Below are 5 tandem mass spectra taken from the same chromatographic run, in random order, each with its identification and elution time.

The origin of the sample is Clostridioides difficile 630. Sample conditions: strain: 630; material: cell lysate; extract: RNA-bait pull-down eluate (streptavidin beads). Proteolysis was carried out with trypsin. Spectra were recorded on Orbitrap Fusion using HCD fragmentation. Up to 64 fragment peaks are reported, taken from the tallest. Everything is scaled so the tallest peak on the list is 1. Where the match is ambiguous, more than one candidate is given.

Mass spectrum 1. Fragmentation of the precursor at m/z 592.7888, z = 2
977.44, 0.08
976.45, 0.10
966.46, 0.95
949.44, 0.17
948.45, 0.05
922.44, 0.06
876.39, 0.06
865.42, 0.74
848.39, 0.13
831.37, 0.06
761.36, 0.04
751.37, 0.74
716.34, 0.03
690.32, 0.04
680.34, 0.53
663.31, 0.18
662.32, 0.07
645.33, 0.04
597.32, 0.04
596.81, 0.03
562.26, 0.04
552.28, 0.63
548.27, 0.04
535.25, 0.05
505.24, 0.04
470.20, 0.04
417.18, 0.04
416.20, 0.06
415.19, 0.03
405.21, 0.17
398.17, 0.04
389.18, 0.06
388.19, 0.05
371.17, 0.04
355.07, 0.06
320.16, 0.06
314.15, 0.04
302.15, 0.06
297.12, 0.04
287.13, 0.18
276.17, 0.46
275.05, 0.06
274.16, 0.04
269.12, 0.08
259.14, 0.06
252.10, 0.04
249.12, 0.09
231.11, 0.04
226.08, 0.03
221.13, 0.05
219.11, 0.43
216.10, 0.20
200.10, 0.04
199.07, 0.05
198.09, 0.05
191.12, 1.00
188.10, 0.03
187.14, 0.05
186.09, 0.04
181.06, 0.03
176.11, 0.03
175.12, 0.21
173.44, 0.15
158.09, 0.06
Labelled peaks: y1 +R 175.12 | y2 +T 276.17 | y3 +E 405.21 | y4 +F 552.28 | y5 +Q 680.34 | y6 +A 751.37 | y7 +N 865.42 | y8 +T 966.46 | b2 +AF 219.11 | b3 +T 320.16 | b5 +NA 505.24 | y1-NH3 158.09 | y2-NH3 259.14 | y4-NH3 535.25 | y5-H2O 662.32 | y5-NH3 663.31 | y7-NH3 848.39 | y8-H2O 948.45 | y8-NH3 949.44 | y9-H2O^2 548.27 | b3-H2O 302.15 | b4-H2O 416.20 | b4-NH3 417.18 | a2 191.12 | int(NA) 186.09 | int(TN-CO) 188.10 | int(TN-H2O) 198.09 | int(AQ) 200.10 | int(TN) 216.10 | int(FT-CO) 221.13 | int(FT-H2O) 231.11 | int(FT) 249.12 | int(TNA-H2O) 269.12 | int(TNA) 287.13 | int(NAQ) 314.15 | int(TNAQ) 415.19
Assignment: AFTNAQFETR
Certainty: confident
Elution time: 24.1 minutes

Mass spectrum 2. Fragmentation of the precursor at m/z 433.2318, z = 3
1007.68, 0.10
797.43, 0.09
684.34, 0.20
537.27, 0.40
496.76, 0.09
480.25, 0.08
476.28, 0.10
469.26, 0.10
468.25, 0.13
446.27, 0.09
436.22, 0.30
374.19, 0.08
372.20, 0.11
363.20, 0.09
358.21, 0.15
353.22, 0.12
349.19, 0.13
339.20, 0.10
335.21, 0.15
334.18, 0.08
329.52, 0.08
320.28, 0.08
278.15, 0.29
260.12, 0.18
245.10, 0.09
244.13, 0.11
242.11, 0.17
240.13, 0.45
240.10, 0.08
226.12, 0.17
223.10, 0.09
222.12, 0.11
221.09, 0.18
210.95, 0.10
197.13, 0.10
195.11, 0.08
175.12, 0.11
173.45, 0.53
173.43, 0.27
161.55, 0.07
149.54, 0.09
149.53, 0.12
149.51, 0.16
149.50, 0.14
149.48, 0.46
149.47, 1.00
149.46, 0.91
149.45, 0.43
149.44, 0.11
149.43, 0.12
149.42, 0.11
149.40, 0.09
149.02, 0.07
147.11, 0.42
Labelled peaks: y1 +K 147.11 | y2 +M 278.15 | y3 +A 349.19 | y4 +S 436.22 | y5 +T 537.27 | y6 +F 684.34 | b2-H2O 240.13 | b3-H2O 353.22 | b4-H2O 468.25 | b6-H2O^2 372.20 | int(TSA-H2O) 242.11 | int(TSA) 260.12
Assignment: EKLDKFTSAMK
Certainty: confident
Elution time: 21.4 minutes

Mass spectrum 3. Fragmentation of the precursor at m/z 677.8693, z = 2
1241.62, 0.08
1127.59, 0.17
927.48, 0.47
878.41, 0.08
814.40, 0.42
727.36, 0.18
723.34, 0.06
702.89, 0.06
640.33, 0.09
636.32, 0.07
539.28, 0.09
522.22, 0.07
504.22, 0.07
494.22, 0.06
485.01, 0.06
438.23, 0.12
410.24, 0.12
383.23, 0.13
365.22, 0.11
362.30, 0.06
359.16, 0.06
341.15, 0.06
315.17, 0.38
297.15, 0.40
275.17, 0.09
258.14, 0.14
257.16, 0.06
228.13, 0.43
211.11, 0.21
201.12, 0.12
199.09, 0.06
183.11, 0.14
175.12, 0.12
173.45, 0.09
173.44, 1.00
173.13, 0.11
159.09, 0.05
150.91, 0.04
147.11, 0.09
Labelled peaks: y1 +K 147.11 | y2 +Q 275.17 | y3 +Y 438.23 | y4 +T 539.28 | y5 +T 640.33 | y6 +S 727.36 | y7 +S 814.40 | y8 +I 927.48 | y10 +SI 1127.59 | y11 +N 1241.62 | b2 +LN 228.13 | b3 +S 315.17 | y2-H2O 257.16 | y2-NH3 258.14 | b2-NH3 211.11 | b3-H2O 297.15 | b4-H2O 410.24 | int(SI-CO) 173.13 | int(SI-H2O) 183.11 | int(SI) 201.12
Assignment: LNSIISSTTYQK
Certainty: probable
Elution time: 25.3 minutes

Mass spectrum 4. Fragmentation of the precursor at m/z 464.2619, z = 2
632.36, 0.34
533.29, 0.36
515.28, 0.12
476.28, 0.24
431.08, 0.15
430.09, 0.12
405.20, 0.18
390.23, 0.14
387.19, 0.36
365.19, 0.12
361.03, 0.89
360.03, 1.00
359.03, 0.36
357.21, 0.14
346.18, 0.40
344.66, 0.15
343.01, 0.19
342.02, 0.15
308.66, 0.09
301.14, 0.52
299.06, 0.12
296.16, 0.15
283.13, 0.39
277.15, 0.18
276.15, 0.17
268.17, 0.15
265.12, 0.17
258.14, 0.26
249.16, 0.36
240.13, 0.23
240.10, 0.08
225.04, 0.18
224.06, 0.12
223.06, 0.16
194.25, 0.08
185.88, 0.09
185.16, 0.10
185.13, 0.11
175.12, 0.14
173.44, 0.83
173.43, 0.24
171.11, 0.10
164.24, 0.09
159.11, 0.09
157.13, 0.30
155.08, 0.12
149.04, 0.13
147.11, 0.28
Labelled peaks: y1 +K 147.11 | y2 +E 276.15 | y3 +E 405.20 | y4 +K 533.29 | y5 +V 632.36 | b3 +[Gln->pyro-Glu]-QAI 296.16 | y2-H2O 258.14 | y3-H2O 387.19 | y4-H2O 515.28 | a2 155.08 | a3 268.17
Assignment: [Gln->pyro-Glu]-QAIVKEEK
Certainty: confident
Elution time: 20.0 minutes

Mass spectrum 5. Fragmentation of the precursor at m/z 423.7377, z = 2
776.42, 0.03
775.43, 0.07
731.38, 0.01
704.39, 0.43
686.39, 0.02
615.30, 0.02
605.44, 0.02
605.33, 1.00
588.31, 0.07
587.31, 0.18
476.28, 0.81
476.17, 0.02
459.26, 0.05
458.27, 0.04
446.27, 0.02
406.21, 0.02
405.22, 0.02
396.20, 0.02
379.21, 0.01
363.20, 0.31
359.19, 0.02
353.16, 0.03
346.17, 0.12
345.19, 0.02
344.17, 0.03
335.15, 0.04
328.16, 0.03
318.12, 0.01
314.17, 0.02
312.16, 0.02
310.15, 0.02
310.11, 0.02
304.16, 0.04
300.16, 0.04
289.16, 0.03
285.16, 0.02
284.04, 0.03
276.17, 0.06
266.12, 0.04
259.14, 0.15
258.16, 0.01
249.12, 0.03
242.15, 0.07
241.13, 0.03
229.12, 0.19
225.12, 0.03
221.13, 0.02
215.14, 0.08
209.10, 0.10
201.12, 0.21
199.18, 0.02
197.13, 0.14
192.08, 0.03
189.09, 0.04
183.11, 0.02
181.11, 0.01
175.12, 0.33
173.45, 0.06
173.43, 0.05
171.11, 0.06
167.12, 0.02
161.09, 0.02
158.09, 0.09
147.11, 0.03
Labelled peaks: y1 +R 175.12 | y2 +T 276.17 | y3 +S 363.20 | y4 +L 476.28 | y5 +E 605.33 | y6 +V 704.39 | y7 +A 775.43 | b3 +AAV 242.15 | y1-NH3 158.09 | y2-H2O 258.16 | y2-NH3 259.14 | y3-H2O 345.19 | y3-NH3 346.17 | y4-H2O 458.27 | y4-NH3 459.26 | y5-H2O 587.31 | y6-H2O 686.39 | y7-H2O^2 379.21 | int(ST-CO) 161.09 | int(AV) 171.11 | int(LS-H2O) 183.11 | int(ST) 189.09 | int(LS) 201.12 | int(VE) 229.12 | int(AVE) 300.16
Assignment: AAVELSTR
Certainty: confident
Elution time: 20.8 minutes